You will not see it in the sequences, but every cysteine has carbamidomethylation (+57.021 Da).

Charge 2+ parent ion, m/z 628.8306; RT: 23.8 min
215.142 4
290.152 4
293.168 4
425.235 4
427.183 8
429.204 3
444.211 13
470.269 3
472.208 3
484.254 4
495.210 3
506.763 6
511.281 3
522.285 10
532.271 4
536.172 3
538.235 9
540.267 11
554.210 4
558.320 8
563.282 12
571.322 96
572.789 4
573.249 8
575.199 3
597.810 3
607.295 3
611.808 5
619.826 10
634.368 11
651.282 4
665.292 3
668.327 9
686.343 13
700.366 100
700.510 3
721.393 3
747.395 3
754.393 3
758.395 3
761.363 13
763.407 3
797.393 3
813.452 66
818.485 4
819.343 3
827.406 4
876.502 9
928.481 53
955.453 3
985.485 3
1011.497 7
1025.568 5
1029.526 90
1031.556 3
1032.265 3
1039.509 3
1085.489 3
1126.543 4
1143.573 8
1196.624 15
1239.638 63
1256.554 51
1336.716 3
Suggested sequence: LNTDIEPLADR (prob. 99%)
Modifications: none | Elemental formula: C53H89N15O20 | Calculated monoisotopic mass: 1255.6408 Da | Matched intensity: 60% | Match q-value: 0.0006 | Order not shown by the fragments: P7-R11
Marked peaks:
b4-NH3: 427.183
b4: 444.211
b5-NH3: 540.267
y10-H2O²⁺: 563.282
y5: 571.322
p-H2O²⁺: 619.826
b6-H2O: 668.327
b6: 686.343
y6: 700.366
y7: 813.452
y8: 928.481
y9: 1029.526
y10-NH3: 1126.543
y10: 1143.573

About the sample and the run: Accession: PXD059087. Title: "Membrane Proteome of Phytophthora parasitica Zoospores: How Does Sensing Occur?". Taxon: Phytophthora nicotianae. Proteins were subjected to digestion with trypsin. Mass spectrometer used: timsTOF Pro.